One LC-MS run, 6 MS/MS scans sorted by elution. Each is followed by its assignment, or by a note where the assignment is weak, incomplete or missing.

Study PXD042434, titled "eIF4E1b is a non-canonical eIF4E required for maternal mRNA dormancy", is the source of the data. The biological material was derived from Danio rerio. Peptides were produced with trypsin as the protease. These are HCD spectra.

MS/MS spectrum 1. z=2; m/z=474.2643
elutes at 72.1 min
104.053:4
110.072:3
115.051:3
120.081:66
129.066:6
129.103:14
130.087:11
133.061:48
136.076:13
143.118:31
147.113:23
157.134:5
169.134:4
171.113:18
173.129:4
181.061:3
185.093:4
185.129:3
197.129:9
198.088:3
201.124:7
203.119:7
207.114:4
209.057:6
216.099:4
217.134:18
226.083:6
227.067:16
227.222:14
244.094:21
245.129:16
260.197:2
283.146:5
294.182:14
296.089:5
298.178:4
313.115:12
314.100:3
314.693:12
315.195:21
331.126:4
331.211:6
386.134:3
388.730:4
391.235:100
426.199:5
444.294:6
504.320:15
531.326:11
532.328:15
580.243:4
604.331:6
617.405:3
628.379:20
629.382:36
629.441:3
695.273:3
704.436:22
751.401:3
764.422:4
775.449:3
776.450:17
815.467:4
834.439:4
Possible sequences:
1) DQSIIPFK [good, 95%]
Monoisotopic mass: 946.5124 Da | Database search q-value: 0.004
Explained peaks: 147.113 (y1) | 294.182 (y2) | 391.235 (y3) | 504.320 (y4) | 617.405 (y5) | 704.436 (y6) | 244.094 (b2) | 331.126 (b3) | 129.103 (y1-H2O) | 130.087 (y1-NH3) | 815.467 (y7-NH3) | 226.083 (b2-H2O) | 227.067 (b2-NH3) | 313.115 (b3-H2O) | 314.100 (b3-NH3) | 426.199 (b4-H2O) | 216.099 (a2) | 173.129 (internal SI-CO) | 201.124 (internal SI) | 217.134 (internal PF-CO) | 245.129 (internal PF) | 120.081 (immonium F)

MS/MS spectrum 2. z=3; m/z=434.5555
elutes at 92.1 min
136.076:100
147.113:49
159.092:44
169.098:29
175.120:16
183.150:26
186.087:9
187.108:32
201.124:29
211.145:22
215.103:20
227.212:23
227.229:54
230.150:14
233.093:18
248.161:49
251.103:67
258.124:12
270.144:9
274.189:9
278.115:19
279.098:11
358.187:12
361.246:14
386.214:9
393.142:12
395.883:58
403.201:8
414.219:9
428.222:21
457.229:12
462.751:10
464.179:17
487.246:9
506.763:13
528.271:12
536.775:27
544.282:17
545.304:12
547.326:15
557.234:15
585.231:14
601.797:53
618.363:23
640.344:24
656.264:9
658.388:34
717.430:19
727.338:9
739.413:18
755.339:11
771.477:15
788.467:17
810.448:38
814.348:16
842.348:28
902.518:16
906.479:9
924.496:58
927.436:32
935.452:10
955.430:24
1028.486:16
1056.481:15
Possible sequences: none found

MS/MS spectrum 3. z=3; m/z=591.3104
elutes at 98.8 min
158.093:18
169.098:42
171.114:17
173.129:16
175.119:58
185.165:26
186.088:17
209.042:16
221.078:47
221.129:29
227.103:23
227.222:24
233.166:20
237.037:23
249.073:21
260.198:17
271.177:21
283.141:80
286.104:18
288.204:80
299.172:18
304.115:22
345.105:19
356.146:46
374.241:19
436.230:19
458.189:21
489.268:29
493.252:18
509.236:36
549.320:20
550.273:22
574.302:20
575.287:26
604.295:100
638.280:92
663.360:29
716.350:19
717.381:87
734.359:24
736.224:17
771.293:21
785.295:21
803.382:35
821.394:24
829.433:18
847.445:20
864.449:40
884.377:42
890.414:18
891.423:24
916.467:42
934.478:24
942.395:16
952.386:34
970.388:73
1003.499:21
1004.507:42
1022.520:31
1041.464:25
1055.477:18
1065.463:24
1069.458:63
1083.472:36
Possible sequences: unknown

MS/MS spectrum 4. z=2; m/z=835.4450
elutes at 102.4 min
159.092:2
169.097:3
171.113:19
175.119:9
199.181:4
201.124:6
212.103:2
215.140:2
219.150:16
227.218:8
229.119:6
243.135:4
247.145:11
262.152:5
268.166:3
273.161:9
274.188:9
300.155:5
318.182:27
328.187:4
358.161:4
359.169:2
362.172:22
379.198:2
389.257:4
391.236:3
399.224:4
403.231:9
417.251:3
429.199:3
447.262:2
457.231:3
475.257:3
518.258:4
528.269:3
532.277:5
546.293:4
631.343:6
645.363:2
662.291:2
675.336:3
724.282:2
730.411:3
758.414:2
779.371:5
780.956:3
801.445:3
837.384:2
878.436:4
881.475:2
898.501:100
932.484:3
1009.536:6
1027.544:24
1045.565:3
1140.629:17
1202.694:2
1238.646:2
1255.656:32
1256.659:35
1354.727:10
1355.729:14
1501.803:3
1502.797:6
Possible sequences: none found

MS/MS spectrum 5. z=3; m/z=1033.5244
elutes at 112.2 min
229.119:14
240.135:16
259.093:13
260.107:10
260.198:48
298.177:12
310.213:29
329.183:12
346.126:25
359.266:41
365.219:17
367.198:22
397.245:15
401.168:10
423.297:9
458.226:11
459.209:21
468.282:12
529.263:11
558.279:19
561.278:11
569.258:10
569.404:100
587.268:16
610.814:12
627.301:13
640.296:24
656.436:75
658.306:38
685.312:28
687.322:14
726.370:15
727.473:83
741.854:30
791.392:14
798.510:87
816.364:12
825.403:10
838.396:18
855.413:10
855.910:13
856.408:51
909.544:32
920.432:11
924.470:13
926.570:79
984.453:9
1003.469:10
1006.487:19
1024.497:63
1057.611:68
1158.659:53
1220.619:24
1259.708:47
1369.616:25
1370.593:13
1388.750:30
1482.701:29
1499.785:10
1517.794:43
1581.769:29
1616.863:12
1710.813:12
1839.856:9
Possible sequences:
1) EKAEEAPTPAPVC[+45.9877]LVEETTMQAASPIVLK [good, 90%]
Explained peaks: 260.198 (y2) | 359.266 (y3) | 569.404 (y5) | 656.436 (y6) | 727.473 (y7) | 798.510 (y8) | 926.570 (y9) | 1057.611 (y10) | 1158.659 (y11) | 1259.708 (y12) | 1388.750 (y13) | 1517.794 (y14) | 1616.863 (y15) | 329.183 (b3) | 458.226 (b4) | 587.268 (b5) | 658.306 (b6) | 856.408 (b8) | 1024.497 (b10) | 561.278 (b11 2+) | 1220.619 (b12) | 610.814 (b12 2+) | 1369.616 (b13) | 685.312 (b13 2+) | 1482.701 (b14) | 741.854 (b14 2+) | 1581.769 (b15) | 791.392 (b15 2+) | 1710.813 (b16) | 855.910 (b16 2+) | 1839.856 (b17) | 920.432 (b17 2+) | 909.544 (y9-NH3) | 1499.785 (y14-H2O) | 240.135 (b2-H2O) | 569.258 (b5-H2O) | 640.296 (b6-H2O) | 838.396 (b8-H2O) | 1006.487 (b10-H2O) | 229.119 (internal VE) | 259.093 (internal EE) | 260.107 (internal MQ) | 298.177 (internal SPI) | 310.213 (internal PIV) | 346.126 (internal PVC[+45.9877]) | 365.219 (internal PAPV) | 367.198 (internal APTP) | 397.245 (internal SPIV) | 401.168 (internal AEEA) | 423.297 (internal PIVL) | 459.209 (internal PVC[+45.9877]L) | 558.279 (internal PVC[+45.9877]LV) | 627.301 (internal PAPVC[+45.9877]L) | 687.322 (internal PVC[+45.9877]LVE)

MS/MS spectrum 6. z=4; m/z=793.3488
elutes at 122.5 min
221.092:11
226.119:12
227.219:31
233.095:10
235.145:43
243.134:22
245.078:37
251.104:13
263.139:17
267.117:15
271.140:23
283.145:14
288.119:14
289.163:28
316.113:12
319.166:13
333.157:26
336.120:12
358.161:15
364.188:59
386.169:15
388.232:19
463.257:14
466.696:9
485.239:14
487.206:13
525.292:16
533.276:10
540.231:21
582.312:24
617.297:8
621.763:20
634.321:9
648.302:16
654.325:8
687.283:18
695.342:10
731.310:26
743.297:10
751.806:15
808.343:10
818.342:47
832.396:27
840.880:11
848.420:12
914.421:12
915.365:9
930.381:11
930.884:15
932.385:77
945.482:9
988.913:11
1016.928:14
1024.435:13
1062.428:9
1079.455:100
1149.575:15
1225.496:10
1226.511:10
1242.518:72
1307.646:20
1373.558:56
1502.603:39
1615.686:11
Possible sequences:
1) SIYVGNVDYGATADELEMYFNSC[+45.9877]GHVNR [good, 90%]
Explained peaks: 289.163 (y2) | 388.232 (y3) | 525.292 (y4) | 582.312 (y5) | 731.310 (y6) | 818.342 (y7) | 932.385 (y8) | 466.696 (y8 2+) | 1079.455 (y9) | 540.231 (y9 2+) | 1242.518 (y10) | 621.763 (y10 2+) | 1373.558 (y11) | 687.283 (y11 2+) | 1502.603 (y12) | 751.806 (y12 2+) | 1615.686 (y13) | 808.343 (y13 2+) | 930.381 (y15 2+) | 364.188 (b3) | 463.257 (b4) | 634.321 (b6) | 848.420 (b8) | 283.145 (y5-NH3 2+) | 915.365 (y8-NH3) | 1062.428 (y9-NH3) | 1225.496 (y10-NH3) | 743.297 (y12-NH3 2+) | 617.297 (b6-NH3) | 221.092 (internal YG) | 235.145 (internal YV-CO) | 243.134 (internal EL) | 245.078 (internal DE) | 263.139 (internal YV) | 271.140 (internal VGN) | 288.119 (internal TAD) | 316.113 (internal ADE) | 336.120 (internal DYG) | 358.161 (internal DEL) | 386.169 (internal GNVD) | 487.206 (internal DELE) | 930.884 (y15 2+ iso1)